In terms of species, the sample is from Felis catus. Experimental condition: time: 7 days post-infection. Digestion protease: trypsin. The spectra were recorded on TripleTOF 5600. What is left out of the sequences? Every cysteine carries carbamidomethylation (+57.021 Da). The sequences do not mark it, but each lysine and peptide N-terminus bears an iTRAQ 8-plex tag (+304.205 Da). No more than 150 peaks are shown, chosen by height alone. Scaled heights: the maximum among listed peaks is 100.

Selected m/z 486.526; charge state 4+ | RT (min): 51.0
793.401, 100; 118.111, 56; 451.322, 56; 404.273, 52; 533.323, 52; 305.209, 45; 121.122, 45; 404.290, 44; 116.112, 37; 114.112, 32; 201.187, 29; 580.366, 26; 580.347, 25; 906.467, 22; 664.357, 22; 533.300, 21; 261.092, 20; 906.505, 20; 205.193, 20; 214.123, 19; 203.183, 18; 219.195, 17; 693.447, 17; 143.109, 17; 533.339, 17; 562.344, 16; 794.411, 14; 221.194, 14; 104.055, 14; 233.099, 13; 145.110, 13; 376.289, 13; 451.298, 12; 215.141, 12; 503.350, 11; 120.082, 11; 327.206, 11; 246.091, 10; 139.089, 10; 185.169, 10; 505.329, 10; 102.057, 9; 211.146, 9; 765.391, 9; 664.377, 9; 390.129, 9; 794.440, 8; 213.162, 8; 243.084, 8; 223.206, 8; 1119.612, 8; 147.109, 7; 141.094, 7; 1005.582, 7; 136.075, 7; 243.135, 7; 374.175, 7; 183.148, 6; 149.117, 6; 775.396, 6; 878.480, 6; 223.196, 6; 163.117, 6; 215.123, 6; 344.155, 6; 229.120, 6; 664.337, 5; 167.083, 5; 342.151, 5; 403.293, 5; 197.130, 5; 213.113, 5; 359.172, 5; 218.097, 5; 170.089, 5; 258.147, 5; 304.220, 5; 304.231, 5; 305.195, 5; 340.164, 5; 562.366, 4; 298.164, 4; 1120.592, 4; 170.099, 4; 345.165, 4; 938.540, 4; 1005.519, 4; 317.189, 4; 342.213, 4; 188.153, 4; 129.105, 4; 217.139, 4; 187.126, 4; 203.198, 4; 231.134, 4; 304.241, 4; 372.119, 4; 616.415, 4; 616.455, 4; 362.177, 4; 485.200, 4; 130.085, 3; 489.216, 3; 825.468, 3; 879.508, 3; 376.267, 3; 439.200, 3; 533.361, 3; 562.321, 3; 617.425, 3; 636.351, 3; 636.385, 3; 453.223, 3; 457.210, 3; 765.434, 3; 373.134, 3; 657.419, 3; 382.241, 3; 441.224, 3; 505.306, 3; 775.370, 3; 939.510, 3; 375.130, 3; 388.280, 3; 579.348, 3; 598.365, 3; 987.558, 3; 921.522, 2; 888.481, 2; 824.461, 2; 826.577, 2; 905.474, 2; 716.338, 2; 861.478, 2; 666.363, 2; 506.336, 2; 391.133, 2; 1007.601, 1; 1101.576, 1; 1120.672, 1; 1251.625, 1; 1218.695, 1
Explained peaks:
m/z 451.322: y1+ +K
m/z 580.366: y2+ +E
m/z 693.447: y3+ +L
m/z 938.540: y5+ +NM
m/z 404.273: b1+ +V
m/z 533.323: b2+ +E
m/z 664.357: b3+ +M
m/z 793.401: b4+ +E
m/z 906.505: b5+ +I
m/z 1005.582: b6+ +V
m/z 1119.612: b7+ +N
m/z 562.344: y2-H2O+
m/z 921.522: y5-NH3+
m/z 775.396: b4-H2O+
m/z 888.481: b5-H2O+
m/z 987.558: b6-H2O+
m/z 376.289: a1+
m/z 505.329: a2+
m/z 636.385: a3+
m/z 327.206: int(IVN)
m/z 374.175: int(MEI)
m/z 102.057: E immonium
m/z 104.055: M immonium
m/z 114.112: tag reporter
m/z 116.112: tag reporter
m/z 118.111: tag reporter
m/z 121.122: tag reporter
m/z 506.336: a2+ isotope
m/z 794.411: b4+ isotope
Putative IDs:
#1 VEMEIVNMLEK (prob. 99%)
Molecular formula: C71[13C]14H147N19[15N]2O25S2
Cleavages seen: 10 of 10
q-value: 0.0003
Protein's organism: Felis catus
Residues the ladder does not order: none